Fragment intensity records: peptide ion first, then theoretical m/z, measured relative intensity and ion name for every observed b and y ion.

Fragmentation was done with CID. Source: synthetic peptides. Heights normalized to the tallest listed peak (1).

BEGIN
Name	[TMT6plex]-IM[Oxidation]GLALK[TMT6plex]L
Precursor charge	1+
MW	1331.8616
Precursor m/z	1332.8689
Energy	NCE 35
ProductMz,rel. int.,ion
489.360,0.100,y2
547.311,0.020,b3
602.444,0.100,y3
660.395,0.070,b4
673.481,0.120,y4
731.432,0.130,b5
786.565,0.020,y5
843.586,0.090,y6
844.516,0.200,b6
990.622,0.160,y7
1201.774,1.000,b7
END

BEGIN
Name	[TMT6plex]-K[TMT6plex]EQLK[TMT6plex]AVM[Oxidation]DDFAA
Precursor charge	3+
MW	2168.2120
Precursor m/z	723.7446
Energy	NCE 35
ProductMz,rel. int.,ion
358.739,0.400,b2^2
657.939,1.000,b5^2
663.352,0.400,y10^2
685.250,0.600,y6
693.458,0.800,b6^2
742.992,1.000,b7^2
816.510,0.400,b8^2
874.023,0.200,b9^2
931.537,0.800,b10^2
1005.071,0.400,b11^2
END

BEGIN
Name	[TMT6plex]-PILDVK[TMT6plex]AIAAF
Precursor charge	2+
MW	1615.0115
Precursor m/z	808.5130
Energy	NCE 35
ProductMz,rel. int.,ion
440.307,0.080,b2
532.321,0.010,y8^2
553.391,0.080,b3
562.876,0.230,b6^2
598.394,0.380,b7^2
645.405,0.040,y10^2
654.936,0.650,b8^2
668.418,0.430,b4
690.455,1.000,b9^2
725.974,0.800,b10^2
767.486,0.080,b5
849.540,0.070,y6
948.608,0.270,y7
1063.635,0.090,y8
1124.744,0.020,b6
1176.719,0.080,y9
1195.781,0.020,b7
1289.803,0.040,y10
END

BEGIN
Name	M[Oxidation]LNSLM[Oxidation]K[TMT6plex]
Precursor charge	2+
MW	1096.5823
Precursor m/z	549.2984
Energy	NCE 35
ProductMz,rel. int.,ion
261.127,0.220,b2
362.217,0.020,y4^2
375.170,0.170,b3
376.276,0.640,y1
419.239,0.150,y5^2
462.202,0.170,b4
475.781,0.060,y6^2
523.311,1.000,y2
575.286,0.170,b5
636.395,0.270,y3
722.321,0.170,b6
723.427,0.520,y4
837.470,0.410,y5
950.554,0.020,y6
END

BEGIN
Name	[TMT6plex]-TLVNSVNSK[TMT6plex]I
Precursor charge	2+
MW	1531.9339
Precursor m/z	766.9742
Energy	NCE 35
ProductMz,rel. int.,ion
331.218,0.140,b1
444.302,0.270,b2
489.360,0.100,y2
495.793,0.020,y7^2
543.370,0.250,b3
576.392,0.120,y3
601.869,0.020,y9^2
657.413,0.170,b4
690.435,0.250,y4
701.427,1.000,b9^2
744.445,0.280,b5
789.503,0.120,y5
843.514,0.100,b6
876.535,0.180,y6
957.557,0.070,b7
990.578,0.390,y7
1044.589,0.080,b8
1089.646,0.200,y8
1202.731,0.140,y9
END